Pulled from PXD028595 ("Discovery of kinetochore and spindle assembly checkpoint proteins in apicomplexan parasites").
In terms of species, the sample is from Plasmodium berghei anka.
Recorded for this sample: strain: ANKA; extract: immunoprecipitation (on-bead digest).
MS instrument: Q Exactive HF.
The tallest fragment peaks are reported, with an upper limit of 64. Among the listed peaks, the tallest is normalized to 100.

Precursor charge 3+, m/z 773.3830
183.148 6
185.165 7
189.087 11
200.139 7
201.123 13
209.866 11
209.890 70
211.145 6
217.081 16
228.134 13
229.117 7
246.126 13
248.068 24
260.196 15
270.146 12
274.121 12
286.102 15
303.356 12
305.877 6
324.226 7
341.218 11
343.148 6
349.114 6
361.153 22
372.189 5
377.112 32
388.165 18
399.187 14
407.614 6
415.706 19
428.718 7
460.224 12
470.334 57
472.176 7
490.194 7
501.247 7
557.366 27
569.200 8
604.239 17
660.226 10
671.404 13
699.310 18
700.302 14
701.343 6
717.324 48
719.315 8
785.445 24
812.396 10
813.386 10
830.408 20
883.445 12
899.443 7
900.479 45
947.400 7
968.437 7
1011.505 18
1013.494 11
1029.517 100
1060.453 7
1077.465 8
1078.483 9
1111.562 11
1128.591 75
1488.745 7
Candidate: SEC(+57.02)INLISC(+57.02)IVEDNNSPLIK [0.99]
Modifications: carbamidomethylation on C3 and carbamidomethylation on C9
Precursor mass error: -1.0 ppm
Cleavages seen: 16 of 19
Precursor neutral mass: 2317.127 Da
Order taken from the database: S1-E2, P17-L18, I19-K20
What each peak is: 260.196 = y2; 470.334 = y4; 557.366 = y5; 671.404 = y6; 785.445 = y7; 900.479 = y8; 1029.517 = y9; 1128.591 = y10; 701.343 = y12^2+; 1488.745 = y13; 217.081 = b2; 377.112 = b3; 490.194 = b4; 604.239 = b5; 717.324 = b6; 830.408 = b7; 1077.465 = b9; 883.445 = y8-NH3; 1011.505 = y9-H2O; 1111.562 = y10-NH3; 472.176 = b4-H2O; 699.310 = b6-H2O; 700.302 = b6-NH3; 812.396 = b7-H2O; 813.386 = b7-NH3; 899.443 = b8-H2O; 1060.453 = b9-NH3; 189.087 = a2; 349.114 = a3; 183.148 = internal PL-CO; 200.139 = internal IN-CO; 201.123 = internal IS; 211.145 = internal PL; 228.134 = internal IN; 229.117 = internal VE; 246.126 = internal C(+57.02)I-CO; 248.068 = internal SC(+57.02); 274.121 = internal C(+57.02)I; 324.226 = internal PLI; 341.218 = internal INL; 343.148 = internal ISC(+57.02)-H2O; 361.153 = internal ISC(+57.02); 388.165 = internal C(+57.02)IN; 460.224 = internal SC(+57.02)IV; 501.247 = internal C(+57.02)INL; 1078.483 = b9 iso1